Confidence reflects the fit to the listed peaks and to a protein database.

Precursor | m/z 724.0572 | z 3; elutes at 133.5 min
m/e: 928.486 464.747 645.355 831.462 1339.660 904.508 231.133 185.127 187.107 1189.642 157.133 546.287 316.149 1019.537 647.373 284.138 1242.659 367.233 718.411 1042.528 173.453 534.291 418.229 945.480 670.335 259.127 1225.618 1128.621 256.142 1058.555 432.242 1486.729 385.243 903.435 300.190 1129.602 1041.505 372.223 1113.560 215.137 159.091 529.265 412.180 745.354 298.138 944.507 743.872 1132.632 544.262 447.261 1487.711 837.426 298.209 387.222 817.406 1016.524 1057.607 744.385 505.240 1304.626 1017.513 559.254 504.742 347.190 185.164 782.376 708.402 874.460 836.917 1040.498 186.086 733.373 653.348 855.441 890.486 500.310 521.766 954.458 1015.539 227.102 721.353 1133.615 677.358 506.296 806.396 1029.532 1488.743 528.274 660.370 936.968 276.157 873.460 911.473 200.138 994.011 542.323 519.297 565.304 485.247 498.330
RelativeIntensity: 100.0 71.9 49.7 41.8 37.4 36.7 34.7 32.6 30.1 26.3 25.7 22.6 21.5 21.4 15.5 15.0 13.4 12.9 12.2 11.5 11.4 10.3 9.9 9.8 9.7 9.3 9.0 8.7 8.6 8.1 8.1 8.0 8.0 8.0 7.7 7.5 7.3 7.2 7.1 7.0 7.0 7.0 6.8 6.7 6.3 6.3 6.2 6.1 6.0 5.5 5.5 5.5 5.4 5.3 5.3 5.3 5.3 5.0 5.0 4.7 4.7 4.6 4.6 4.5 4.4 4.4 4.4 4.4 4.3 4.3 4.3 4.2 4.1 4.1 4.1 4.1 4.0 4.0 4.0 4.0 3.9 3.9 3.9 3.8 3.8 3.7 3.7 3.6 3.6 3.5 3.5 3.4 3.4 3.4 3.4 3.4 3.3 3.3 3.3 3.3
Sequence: IALSLK[Carboxymethyl]FPEANPWVQAAEK (confidence 75%)
Marked peaks:
| m/z | ion |
|---|---|
| 928.486 | y8 |
| 464.747 | y8^2 |
| 645.355 | y6 |
| 1339.660 | y12 |
| 185.127 | b2 |
| 157.133 | a2 |
| 546.287 | y5 |
| 284.138 | internal PW |
| 1242.659 | b11 |
| 367.233 | b4-H2O |
| 1042.528 | y9 |
| 534.291 | internal SLK[Carboxymethyl]F |
| 418.229 | y4 |
| 670.335 | y12^2 |
| 259.127 | y2-NH3 |
| 1128.621 | b10 |
| 256.142 | internal PW-CO |
| 1486.729 | y13 |
| 385.243 | b4 |
| 300.190 | internal LK[Carboxymethyl] |
| 1113.560 | y10 |
| 159.091 | imm. W |
| 529.265 | y5-NH3 |
| 412.180 | internal PEAN |
| 298.138 | internal PEA |
| 743.872 | y13^2 |
| 447.261 | internal LK[Carboxymethyl]F |
| 837.426 | y14^2 iso1 |
| 298.209 | b3 |
| 387.222 | internal SLK[Carboxymethyl] |
| 1057.607 | b9 |
| 347.190 | y3 |
| 836.917 | y14^2 |
| 186.086 | internal AN |
| 500.310 | internal LSLK[Carboxymethyl] |
| 521.766 | y9^2 |
| 227.102 | internal PE |
| 528.274 | y5-H2O |
| 936.968 | y16^2 |
| 276.157 | y2 |
| 911.473 | y8-NH3 |
| 485.247 | internal WVQA |
| 498.330 | b5 |

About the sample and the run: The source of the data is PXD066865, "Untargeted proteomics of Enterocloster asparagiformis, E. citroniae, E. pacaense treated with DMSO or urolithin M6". The sample: material: cell lysate; treatment: vehicle (DMSO); time: 4 h. Cleaved with trypsin. Acquisition instrument: Orbitrap Fusion.